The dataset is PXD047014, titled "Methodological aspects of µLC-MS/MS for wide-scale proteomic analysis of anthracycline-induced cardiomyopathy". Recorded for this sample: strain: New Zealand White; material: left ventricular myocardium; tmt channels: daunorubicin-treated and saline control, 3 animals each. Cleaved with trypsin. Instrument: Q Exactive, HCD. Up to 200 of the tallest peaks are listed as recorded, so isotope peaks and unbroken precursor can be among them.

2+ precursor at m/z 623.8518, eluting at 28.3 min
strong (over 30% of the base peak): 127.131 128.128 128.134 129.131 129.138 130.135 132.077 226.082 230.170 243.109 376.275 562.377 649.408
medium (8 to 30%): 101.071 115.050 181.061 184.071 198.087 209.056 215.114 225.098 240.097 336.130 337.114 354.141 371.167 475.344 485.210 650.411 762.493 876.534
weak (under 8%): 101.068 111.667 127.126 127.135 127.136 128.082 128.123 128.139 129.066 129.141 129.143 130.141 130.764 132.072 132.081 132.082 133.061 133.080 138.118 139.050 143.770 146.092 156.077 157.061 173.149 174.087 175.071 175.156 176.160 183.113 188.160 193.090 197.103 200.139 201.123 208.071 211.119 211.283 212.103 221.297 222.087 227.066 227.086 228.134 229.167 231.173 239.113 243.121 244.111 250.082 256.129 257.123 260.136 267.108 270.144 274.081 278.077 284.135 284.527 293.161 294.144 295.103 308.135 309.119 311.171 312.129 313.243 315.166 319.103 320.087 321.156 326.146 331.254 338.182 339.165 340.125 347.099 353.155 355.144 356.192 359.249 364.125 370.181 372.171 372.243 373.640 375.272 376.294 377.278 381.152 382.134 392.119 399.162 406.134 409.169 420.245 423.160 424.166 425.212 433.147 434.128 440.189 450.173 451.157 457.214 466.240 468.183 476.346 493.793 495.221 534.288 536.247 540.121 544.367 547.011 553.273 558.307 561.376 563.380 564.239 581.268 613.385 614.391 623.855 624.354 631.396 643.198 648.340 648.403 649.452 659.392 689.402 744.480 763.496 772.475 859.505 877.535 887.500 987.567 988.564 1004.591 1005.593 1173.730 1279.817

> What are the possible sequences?
NQQNISSVK[+229.1629] 99%

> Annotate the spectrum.
  376.275 y1
  475.344 y2
  562.377 y3
  649.408 y4
  762.493 y5
  876.534 y6
  1004.591 y7
  243.109 b2
  371.167 b3
  485.210 b4
  359.249 y1-NH3
  544.367 y3-H2O
  631.396 y4-H2O
  744.480 y5-H2O
  859.505 y6-NH3
  987.567 y7-NH3
  493.793 y7-H2O²⁺
  225.098 b2-H2O
  226.082 b2-NH3
  353.155 b3-H2O
  354.141 b3-NH3
  468.183 b4-NH3
  581.268 b5-NH3
  215.114 a2
  457.214 a4
  623.855 prec²⁺
  157.061 int SS-H2O
  175.071 int SS
  183.113 int IS-H2O
  200.139 int NI-CO
  201.123 int IS
  228.134 int NI
  257.123 int QQ
  315.166 int NIS
  356.192 int QNI
  101.071 imm. Q
  230.170 intact tag
  127.126 reporter ion
  127.131 reporter ion
  127.135 reporter ion
  127.136 reporter ion
  128.123 reporter ion
  128.128 reporter ion
  128.134 reporter ion
  128.139 reporter ion
  129.131 reporter ion
  129.138 reporter ion
  129.141 reporter ion
  129.143 reporter ion
  130.135 reporter ion
  130.141 reporter ion
  227.086 b2-NH3 iso1
  231.173 intact tag iso1
  244.111 b2 iso1
  355.144 b3-NH3 iso1
  372.171 b3 iso1
  377.278 y1 iso1
  476.346 y2 iso1
  563.380 y3 iso1
  624.354 prec²⁺ iso1
  650.411 y4 iso1
  763.496 y5 iso1
  877.535 y6 iso1
  988.564 y7-NH3 iso1
  1005.593 y7 iso1

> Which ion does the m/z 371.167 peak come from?
The peak at m/z 371.167 comes from b3, that is, the first 3 residues (NQQ), charge 1+.

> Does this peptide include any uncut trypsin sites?
Zero.

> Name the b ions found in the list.
b2, b3 and b4.